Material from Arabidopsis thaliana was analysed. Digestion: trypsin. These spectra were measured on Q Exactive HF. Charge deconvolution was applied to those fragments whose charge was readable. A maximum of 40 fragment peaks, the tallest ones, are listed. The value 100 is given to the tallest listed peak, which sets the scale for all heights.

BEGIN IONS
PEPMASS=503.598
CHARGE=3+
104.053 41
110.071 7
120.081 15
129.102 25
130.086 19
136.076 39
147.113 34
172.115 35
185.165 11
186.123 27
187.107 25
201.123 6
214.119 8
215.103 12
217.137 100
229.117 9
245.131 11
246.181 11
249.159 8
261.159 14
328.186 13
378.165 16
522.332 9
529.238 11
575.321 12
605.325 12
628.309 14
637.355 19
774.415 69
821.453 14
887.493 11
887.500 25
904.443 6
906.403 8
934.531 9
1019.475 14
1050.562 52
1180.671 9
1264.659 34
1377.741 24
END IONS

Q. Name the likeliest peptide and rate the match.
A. MLDVYIHDYLVK, probability 99%

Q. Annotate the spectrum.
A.
104.053 → Imm-M
110.071 → Imm-H
129.102 → y1-H2O
130.086 → y1-NH3
136.076 → Imm-Y
147.113 → y1
187.107 → int(DV-CO)
201.123 → int(LD-CO)
215.103 → int(DV)
217.137 → a2
229.117 → int(LD)
245.131 → b2
246.181 → y2
328.186 → int(LDV)
378.165 → int(DVY)
522.332 → y4
529.238 → int(YIHD)
575.321 → y9^2+
637.355 → y5
774.415 → y6
887.500 → y7
1050.562 → y8
1264.659 → y10
1377.741 → y11

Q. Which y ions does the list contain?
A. y1, y2, y4, y5, y6, y7, y8, y9, y10 and y11.